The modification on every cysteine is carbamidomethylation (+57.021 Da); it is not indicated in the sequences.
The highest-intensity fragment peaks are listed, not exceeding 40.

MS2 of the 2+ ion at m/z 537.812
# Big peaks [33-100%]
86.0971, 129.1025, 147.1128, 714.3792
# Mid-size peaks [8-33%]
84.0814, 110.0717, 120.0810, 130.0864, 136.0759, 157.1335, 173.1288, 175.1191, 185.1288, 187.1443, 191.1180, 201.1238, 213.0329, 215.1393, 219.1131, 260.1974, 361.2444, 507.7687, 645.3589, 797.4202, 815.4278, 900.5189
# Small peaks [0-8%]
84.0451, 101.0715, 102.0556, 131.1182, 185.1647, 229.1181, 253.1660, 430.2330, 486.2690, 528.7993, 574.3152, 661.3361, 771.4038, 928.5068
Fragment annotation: 84.0451 (imm E-H2O) | 84.0814 (imm K-NH3) | 86.0971 (imm L/I) | 102.0556 (imm E) | 129.1025 (y1-H2O) | 130.0864 (y1-NH3) | 147.1128 (y1) | 187.1443 (internal TL-CO) | 201.1238 (internal LD-CO) | 215.1393 (internal TL) | 229.1181 (internal LD) | 253.1660 (b2-NH3) | 260.1974 (y2) | 361.2444 (y3) | 486.2690 (b4) | 714.3792 (b6) | 797.4202 (b7-H2O) | 815.4278 (b7) | 900.5189 (a8) | 928.5068 (b8)
Putative peptide: LRSELDTLK
Assignment confidence: near certain, 98%
Other candidates: none
PTMs: none; Matched intensity: 62%; Backbone bonds with an ion: 4 of 8; Protein's organism: Caenorhabditis elegans; Observed mass: 1073.609 Da

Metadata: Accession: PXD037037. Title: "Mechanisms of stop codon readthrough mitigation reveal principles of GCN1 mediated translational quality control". Species listed for the study: Caenorhabditis elegans and Homo sapiens. Proteins were cut into peptides with trypsin. Instrument: Q Exactive HF (fragmentation by HCD).